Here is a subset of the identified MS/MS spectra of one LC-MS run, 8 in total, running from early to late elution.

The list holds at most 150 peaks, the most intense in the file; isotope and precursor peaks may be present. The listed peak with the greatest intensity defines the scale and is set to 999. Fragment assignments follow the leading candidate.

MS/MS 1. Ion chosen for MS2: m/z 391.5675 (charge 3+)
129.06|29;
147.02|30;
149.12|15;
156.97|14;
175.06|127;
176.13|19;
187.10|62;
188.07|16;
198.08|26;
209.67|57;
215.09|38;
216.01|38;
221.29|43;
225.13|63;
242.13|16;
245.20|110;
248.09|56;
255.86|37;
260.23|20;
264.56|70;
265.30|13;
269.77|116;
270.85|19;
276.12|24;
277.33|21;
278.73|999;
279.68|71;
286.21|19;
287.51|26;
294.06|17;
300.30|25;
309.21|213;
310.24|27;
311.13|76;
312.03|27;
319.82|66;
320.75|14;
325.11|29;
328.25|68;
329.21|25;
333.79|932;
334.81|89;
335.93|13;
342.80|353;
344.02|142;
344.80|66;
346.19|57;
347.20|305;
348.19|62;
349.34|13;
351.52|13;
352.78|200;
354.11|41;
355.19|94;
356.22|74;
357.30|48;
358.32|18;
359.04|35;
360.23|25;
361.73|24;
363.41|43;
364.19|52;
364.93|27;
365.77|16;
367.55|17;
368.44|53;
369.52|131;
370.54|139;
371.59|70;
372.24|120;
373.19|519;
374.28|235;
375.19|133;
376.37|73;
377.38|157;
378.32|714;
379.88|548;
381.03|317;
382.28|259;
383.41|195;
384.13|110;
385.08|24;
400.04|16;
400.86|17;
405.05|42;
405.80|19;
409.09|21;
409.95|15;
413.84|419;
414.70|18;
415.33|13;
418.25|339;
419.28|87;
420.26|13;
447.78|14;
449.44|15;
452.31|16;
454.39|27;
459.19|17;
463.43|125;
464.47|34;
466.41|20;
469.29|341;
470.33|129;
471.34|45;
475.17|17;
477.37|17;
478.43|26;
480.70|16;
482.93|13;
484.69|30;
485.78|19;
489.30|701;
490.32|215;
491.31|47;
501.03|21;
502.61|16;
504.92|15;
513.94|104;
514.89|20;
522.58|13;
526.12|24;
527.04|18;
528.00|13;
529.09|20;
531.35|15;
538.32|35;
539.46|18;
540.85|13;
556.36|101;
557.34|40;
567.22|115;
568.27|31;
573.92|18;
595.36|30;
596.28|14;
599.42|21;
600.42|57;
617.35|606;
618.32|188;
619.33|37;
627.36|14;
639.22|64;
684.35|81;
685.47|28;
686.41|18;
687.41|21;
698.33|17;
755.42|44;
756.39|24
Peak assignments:
  147.02 y1
  245.20 y5 2+
  248.09 y2
  269.77 b5-H2O 2+
  278.73 b5 2+
  309.21 y6 2+
  328.25 a3
  333.79 b6-H2O 2+
  342.80 b6 2+
  347.20 y3
  352.78 y7 2+
  378.32 b7 2+
  413.84 b8 2+
  418.25 y4
  419.28 y4 isotope
  463.43 b9 2+
  469.29 b4
  470.33 b4 isotope
  489.30 y5
  490.32 y5 isotope
  513.94 b10 2+ or y10-H2O 2+
  556.36 b5
  557.34 b5 isotope
  617.35 y6
  618.32 y6 isotope
  684.35 b6
  685.47 b6 isotope
  755.42 b7
  756.39 b7 isotope
Possible identities:
- KLNISQAAVTK, probability 0.90
Neutral mass: 1171.681 Da

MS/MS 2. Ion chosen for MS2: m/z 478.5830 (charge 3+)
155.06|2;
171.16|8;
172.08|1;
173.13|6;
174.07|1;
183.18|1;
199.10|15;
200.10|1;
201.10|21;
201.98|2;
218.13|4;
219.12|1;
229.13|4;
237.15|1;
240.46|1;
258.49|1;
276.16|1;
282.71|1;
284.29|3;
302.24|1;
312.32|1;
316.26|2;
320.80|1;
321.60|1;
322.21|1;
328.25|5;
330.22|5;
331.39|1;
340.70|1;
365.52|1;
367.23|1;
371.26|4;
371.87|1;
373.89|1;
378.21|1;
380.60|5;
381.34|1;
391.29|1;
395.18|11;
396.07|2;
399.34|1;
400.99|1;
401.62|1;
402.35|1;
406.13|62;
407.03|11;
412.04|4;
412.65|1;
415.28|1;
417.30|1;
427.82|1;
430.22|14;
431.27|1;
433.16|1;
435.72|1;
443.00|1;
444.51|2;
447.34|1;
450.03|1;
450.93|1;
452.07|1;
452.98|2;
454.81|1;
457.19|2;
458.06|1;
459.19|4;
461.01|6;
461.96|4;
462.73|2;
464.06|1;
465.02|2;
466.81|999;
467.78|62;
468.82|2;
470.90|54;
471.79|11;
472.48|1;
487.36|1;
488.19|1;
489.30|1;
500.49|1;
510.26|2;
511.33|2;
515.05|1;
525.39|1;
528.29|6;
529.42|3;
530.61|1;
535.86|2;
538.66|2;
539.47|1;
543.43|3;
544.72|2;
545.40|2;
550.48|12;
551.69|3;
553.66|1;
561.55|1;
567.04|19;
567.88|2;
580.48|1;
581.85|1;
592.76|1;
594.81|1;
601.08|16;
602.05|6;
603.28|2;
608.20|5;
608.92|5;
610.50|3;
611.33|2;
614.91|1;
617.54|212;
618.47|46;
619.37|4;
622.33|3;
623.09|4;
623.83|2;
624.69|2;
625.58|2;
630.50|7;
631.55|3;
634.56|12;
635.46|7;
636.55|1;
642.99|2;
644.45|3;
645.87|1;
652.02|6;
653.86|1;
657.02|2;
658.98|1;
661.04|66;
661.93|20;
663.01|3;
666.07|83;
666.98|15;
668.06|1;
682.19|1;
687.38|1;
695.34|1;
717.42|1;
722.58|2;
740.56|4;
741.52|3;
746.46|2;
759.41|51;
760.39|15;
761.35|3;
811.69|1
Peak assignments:
  201.10 b2
  617.54 y11 2+
  661.04 y12 2+
Possible identities:
- LSTGELSDDQIKK, probability 0.90
Neutral mass: 1432.727 Da

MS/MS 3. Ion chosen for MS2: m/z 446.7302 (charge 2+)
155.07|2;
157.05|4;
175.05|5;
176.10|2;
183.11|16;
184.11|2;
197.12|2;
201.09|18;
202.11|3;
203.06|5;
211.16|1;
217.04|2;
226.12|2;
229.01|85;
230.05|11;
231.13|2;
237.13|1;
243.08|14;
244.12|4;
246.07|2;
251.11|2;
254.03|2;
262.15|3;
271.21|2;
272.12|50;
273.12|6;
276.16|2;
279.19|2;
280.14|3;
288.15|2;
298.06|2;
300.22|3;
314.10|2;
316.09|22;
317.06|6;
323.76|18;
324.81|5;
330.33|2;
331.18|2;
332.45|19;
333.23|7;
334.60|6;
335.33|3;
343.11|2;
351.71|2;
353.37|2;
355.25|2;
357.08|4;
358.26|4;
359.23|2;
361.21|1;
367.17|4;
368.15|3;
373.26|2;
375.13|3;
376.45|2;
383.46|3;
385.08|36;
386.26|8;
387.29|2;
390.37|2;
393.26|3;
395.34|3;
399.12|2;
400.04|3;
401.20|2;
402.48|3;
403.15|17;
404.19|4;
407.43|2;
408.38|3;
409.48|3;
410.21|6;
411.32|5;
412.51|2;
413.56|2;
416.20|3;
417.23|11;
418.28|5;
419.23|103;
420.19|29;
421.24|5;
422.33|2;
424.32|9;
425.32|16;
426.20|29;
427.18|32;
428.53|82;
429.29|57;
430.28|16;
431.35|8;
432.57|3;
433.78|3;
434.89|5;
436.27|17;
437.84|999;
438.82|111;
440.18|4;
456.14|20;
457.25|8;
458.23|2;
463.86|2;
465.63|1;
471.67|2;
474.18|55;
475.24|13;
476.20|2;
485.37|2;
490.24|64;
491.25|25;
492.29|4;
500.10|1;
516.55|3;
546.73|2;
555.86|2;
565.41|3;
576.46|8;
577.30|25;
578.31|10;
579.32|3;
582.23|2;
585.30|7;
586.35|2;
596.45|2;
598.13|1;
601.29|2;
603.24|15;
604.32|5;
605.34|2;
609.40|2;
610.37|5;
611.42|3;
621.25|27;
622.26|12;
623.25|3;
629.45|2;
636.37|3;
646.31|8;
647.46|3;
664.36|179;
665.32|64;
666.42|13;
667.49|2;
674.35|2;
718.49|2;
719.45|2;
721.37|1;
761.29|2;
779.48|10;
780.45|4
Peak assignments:
  229.01 b2
  272.12 y2
  316.09 b3
  385.08 b4-H2O
  386.26 b4-H2O isotope
  419.23 y3
  420.19 y3 isotope
  437.84 precursor-H2O 2+
  456.14 b5-H2O
  457.25 b5-H2O isotope
  474.18 b5
  475.24 b5 isotope
  490.24 y4
  491.25 y4 isotope
  577.30 y5
  578.31 y5 isotope
  621.25 b6
  622.26 b6 isotope
  664.36 y6
  665.32 y6 isotope
Possible identities:
- LDSSAFPR, probability 0.99
Neutral mass: 891.446 Da

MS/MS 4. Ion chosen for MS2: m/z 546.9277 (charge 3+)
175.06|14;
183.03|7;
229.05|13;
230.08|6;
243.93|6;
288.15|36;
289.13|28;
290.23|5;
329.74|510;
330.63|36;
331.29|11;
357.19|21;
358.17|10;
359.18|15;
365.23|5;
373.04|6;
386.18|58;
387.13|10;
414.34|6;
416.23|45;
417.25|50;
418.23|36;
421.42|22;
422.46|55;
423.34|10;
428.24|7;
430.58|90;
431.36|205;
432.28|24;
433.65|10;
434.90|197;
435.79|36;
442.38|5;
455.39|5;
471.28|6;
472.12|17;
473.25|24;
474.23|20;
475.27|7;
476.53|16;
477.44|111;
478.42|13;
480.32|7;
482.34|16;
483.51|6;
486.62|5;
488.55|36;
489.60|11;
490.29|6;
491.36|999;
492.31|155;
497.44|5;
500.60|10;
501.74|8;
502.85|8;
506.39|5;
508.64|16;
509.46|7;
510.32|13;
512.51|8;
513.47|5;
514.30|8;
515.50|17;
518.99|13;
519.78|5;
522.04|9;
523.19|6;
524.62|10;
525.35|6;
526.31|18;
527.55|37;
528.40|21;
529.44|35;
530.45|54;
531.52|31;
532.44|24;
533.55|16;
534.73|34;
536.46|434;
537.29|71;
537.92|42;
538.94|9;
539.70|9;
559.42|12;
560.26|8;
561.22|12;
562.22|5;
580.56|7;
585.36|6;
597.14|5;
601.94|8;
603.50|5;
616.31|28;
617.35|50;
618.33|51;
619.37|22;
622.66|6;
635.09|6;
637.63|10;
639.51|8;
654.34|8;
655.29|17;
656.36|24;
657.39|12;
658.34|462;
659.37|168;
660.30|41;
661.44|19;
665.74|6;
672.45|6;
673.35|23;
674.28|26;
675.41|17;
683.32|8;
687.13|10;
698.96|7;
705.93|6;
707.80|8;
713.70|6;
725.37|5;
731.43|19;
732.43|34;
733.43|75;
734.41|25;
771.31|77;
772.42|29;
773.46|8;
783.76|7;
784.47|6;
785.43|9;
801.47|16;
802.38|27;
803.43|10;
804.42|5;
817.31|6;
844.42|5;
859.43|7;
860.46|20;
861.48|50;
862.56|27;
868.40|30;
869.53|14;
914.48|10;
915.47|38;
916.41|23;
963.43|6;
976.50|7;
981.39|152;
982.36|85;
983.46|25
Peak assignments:
  329.74 y6 2+
  357.19 y3-H2O
  434.90 y8 2+ or b7 2+
  473.25 y4-NH3
  491.36 b8 2+
  658.34 y6
  659.37 y6 isotope
  981.39 b8
  982.36 b8 isotope
Possible identities:
- DPHEYEPLPADVEK, probability 0.85
Neutral mass: 1637.761 Da

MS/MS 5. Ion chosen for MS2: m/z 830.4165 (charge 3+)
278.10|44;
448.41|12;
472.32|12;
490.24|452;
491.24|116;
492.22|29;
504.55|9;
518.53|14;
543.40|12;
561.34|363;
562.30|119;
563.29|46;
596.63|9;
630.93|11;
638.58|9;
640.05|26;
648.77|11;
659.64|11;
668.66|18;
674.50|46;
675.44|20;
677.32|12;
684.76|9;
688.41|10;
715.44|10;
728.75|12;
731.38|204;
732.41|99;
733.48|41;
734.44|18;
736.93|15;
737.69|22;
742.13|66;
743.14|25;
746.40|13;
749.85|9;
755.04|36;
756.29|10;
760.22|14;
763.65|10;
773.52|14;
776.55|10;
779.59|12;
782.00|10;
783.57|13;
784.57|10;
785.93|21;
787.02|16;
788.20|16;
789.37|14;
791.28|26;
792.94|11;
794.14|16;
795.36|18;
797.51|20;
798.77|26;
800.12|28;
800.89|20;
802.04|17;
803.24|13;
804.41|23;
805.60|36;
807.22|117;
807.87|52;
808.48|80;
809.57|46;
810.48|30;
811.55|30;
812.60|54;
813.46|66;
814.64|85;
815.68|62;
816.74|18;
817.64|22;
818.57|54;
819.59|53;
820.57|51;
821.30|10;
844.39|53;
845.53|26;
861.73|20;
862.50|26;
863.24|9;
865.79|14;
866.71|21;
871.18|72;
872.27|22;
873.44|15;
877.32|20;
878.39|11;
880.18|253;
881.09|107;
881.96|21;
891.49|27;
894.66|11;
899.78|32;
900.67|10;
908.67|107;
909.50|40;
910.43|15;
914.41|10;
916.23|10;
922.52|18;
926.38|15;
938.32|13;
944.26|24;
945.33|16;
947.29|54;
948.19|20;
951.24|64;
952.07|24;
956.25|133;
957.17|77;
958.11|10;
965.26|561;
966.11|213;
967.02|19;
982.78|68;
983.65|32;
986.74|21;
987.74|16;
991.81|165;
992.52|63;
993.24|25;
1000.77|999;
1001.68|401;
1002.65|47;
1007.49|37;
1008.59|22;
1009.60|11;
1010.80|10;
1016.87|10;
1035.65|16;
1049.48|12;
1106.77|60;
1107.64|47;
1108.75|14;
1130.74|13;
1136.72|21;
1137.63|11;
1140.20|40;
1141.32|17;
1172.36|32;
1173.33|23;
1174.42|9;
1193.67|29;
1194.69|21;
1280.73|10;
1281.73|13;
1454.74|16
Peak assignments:
  278.10 y2
  490.24 y4
  491.24 y4 isotope
  561.34 y5
  562.30 y5 isotope
  674.50 y6
  675.44 y6 isotope
  731.38 y7
  732.41 y7 isotope
  814.64 b17-H2O 2+
  844.39 y8
  845.53 y8 isotope
  880.18 b18 2+
  908.67 b19 2+
  956.25 b20-H2O 2+
  965.26 b20 2+
  991.81 b21-H2O 2+
  1000.77 b21 2+
  1007.49 y9
  1008.59 y9 isotope
  1106.77 b23 2+
  1136.72 y10
  1137.63 y10 isotope
  1193.67 y11
  1194.69 y11 isotope
Possible identities:
- IGHGSSVVGQISSSGEYLGIAPDMK, probability 0.99
Neutral mass: 2488.228 Da

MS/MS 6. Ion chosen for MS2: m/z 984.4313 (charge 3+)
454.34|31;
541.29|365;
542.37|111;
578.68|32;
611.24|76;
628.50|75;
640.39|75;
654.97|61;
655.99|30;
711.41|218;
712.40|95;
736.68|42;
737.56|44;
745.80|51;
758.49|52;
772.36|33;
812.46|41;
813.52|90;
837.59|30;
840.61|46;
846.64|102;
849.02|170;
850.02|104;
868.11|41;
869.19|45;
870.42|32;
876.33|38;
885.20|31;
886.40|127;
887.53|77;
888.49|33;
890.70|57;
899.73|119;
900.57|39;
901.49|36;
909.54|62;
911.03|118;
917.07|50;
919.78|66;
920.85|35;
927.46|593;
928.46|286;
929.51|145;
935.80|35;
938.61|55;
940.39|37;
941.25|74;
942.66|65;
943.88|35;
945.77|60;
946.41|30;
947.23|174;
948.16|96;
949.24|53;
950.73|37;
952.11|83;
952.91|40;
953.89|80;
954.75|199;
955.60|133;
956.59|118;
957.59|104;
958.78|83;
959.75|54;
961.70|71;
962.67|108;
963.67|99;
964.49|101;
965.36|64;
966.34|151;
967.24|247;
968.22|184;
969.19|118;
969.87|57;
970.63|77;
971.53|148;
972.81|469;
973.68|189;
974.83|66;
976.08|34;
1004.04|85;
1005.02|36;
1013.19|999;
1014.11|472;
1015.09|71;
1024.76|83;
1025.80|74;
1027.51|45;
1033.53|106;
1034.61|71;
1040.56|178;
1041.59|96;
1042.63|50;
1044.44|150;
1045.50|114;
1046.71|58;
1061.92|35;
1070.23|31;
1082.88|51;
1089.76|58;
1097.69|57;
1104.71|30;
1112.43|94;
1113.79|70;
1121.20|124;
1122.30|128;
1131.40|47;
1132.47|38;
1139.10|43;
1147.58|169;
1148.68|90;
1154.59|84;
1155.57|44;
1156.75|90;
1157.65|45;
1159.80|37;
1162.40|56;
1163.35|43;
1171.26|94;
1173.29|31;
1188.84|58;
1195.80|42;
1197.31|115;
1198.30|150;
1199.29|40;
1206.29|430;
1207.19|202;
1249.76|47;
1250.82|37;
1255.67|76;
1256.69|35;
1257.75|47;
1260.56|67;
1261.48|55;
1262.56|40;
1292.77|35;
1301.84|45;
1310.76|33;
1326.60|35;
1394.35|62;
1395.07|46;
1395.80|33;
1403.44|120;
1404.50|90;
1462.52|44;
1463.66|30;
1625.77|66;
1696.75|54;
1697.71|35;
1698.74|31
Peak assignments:
  454.34 y4
  541.29 y5
  542.37 y5 isotope
  611.24 b6
  640.39 y6
  711.41 y7
  712.40 y7 isotope
  812.46 y8
  813.52 b15 2+
  846.64 y16 2+
  849.02 b16 2+
  886.40 b8
  887.53 b8 isotope
  899.73 b17 2+
  911.03 y17 2+
  927.46 y9
  928.46 y9 isotope
  954.75 y18 2+
  1004.04 b19-H2O 2+
  1013.19 b19 2+
  1033.53 y20 2+
  1040.56 y10
  1041.59 y10 isotope
  1044.44 b10
  1045.50 b10 isotope
  1121.20 b21 2+
  1147.58 b22-H2O 2+
  1154.59 y11
  1155.57 y11 isotope
  1156.75 b22 2+
  1171.26 y22 2+
  1206.29 b23 2+
  1255.67 y12
  1256.69 y12 isotope
  1260.56 b12
  1261.48 b12 isotope
  1326.60 y13
  1462.52 b14
  1463.66 b14 isotope
  1696.75 b16
  1697.71 b16 isotope
Possible identities:
- GAGFDYFQSASESDYATNLDTAVSSGYK, probability 0.99
Neutral mass: 2950.272 Da

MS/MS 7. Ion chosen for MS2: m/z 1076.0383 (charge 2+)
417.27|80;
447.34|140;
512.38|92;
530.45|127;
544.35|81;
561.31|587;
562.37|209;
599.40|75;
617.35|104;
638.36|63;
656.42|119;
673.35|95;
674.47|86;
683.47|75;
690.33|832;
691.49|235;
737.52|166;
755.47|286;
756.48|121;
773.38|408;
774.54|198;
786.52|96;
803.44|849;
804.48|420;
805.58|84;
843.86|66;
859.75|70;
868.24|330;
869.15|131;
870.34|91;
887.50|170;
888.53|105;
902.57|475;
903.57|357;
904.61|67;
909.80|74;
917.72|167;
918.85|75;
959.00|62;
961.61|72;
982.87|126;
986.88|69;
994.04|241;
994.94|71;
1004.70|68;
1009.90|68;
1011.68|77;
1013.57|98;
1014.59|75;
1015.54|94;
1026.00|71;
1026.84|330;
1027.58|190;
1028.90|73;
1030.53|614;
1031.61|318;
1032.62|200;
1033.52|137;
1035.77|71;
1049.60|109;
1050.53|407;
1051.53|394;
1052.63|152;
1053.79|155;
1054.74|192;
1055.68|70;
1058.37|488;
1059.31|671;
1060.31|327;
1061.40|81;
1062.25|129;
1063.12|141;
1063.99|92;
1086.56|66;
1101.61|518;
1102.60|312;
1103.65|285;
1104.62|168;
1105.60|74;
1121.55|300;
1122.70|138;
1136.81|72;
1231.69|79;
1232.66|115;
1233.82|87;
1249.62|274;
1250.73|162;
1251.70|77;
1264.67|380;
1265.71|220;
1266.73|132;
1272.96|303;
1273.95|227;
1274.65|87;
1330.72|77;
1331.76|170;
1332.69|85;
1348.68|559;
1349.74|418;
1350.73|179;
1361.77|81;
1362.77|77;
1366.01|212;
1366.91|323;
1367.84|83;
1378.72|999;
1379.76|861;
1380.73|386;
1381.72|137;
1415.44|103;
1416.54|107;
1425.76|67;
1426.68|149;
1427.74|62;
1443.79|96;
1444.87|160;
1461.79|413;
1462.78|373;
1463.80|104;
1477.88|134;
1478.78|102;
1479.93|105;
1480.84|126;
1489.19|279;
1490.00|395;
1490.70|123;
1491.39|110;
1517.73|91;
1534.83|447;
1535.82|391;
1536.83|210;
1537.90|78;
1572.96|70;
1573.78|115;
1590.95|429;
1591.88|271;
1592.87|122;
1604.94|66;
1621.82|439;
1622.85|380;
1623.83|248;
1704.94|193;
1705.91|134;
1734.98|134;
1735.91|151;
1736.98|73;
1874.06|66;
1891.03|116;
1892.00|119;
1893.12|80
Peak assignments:
  417.27 b4
  447.34 y3
  512.38 b5-H2O
  530.45 b5
  561.31 y4
  562.37 y4 isotope
  599.40 b6-H2O
  617.35 b6
  656.42 b7-H2O
  673.35 y5-NH3
  690.33 y5
  691.49 y5 isotope
  755.47 b8-H2O
  756.48 b8-H2O isotope
  773.38 b8
  774.54 b8 isotope
  803.44 y6
  804.48 y6 isotope
  868.24 y15 2+
  887.50 b9
  888.53 b9 isotope
  902.57 y7
  917.72 y16 2+
  1013.57 y8-NH3
  1014.59 y8-NH3 isotope
  1030.53 y8
  1031.61 y8 isotope
  1050.53 b10
  1101.61 y9
  1102.60 y9 isotope
  1121.55 b11
  1122.70 b11 isotope
  1231.69 b12-H2O
  1232.66 b12-NH3
  1233.82 b12-NH3 isotope
  1249.62 b12
  1250.73 b12 isotope
  1264.67 y10
  1265.71 y10 isotope
  1330.72 b13-H2O
  1331.76 b13-NH3
  1332.69 b13-NH3 isotope
  1348.68 b13
  1349.74 b13 isotope
  1378.72 y11
  1379.76 y11 isotope
  1443.79 b14-H2O
  1461.79 b14
  1462.78 b14 isotope
  1477.88 y12
  1478.78 y12 isotope
  1517.73 y13-NH3
  1534.83 y13
  1535.82 y13 isotope
  1572.96 b15-H2O
  1573.78 b15-NH3
  1590.95 b15
  1591.88 b15 isotope
  1604.94 y14-NH3
  1621.82 y14
  1622.85 y14 isotope
  1704.94 b16
  1705.91 b16 isotope
  1734.98 y15
  1735.91 y15 isotope
  1874.06 b17-NH3
  1891.03 b17
  1892.00 b17 isotope
Possible identities:
- STEVLSGVNYAQVLENWNK, probability 0.99
Neutral mass: 2150.062 Da

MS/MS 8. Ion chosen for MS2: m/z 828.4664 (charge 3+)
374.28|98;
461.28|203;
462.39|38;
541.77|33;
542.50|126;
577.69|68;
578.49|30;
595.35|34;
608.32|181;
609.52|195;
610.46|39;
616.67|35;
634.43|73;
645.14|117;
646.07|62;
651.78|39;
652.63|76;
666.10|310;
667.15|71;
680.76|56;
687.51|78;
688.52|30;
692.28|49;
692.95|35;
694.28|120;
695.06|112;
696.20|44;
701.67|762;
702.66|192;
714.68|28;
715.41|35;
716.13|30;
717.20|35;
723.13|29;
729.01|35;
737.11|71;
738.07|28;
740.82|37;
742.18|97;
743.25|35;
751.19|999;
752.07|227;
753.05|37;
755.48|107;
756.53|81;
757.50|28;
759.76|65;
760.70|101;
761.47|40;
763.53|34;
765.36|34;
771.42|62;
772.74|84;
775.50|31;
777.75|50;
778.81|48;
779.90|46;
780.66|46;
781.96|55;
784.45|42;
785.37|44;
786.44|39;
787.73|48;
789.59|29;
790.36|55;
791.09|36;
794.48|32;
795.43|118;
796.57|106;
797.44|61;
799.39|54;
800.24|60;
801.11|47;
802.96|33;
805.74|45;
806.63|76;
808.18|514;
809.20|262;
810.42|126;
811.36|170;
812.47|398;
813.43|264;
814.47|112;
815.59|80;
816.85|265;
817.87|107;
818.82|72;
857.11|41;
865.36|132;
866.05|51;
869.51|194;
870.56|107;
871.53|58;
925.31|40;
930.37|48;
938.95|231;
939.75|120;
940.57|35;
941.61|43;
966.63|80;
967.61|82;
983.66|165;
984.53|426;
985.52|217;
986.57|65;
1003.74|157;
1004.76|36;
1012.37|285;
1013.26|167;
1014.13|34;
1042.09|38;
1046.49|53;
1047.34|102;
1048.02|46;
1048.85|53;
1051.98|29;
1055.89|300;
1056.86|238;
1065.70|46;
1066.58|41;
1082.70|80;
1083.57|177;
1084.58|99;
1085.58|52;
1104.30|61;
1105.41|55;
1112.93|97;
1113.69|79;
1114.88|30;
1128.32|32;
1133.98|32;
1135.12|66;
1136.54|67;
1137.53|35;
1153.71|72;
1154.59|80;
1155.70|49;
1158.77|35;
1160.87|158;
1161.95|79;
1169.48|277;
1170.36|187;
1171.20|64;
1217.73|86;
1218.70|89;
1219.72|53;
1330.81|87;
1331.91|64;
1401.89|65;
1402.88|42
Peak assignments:
  374.28 y3
  461.28 y4
  462.39 y4 isotope
  608.32 y5
  609.52 b12 2+
  666.10 b13 2+
  701.67 b14 2+
  742.18 b15-H2O 2+
  751.19 b15 2+
  755.48 y6
  795.43 y7-NH3
  808.18 b16 2+
  812.47 y7
  813.43 y7 isotope
  865.36 b18 2+
  869.51 y8
  870.56 y8 isotope
  938.95 b19 2+
  983.66 y9
  1012.37 b20 2+
  1055.89 b21 2+
  1082.70 y10
  1112.93 b22 2+
  1153.71 y11
  1169.48 b23 2+
  1217.73 b12
  1330.81 b13
  1331.91 b13 isotope
  1401.89 b14
  1402.88 b14 isotope
Possible identities:
- IVGIAIEHVDGLLAVNGGFFSNLK, probability 0.99
Neutral mass: 2482.377 Da

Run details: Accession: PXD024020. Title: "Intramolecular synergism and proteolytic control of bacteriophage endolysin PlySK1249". The study's record names Streptococcus agalactiae FSL S3-026 and Streptococcus dysgalactiae subsp. equisimilis SK1249. The study examines how the multidomain architecture of the Streptococcus dysgalactiae phage endolysin PlySK1249 (amidase, LysM binding and CHAP endopeptidase domains) contributes to lysis and how host cell wall proteases cleave it. LC-MS/MS was used for three purposes: peptidoglycan digests from the full enzyme and truncated constructs, gel bands of proteolysed endolysin, and size-exclusion fractions of a cell wall protein extract, to identify the proteases. The sample was digested using trypsin. Expect fragment mass errors of up to 0.5 m/z.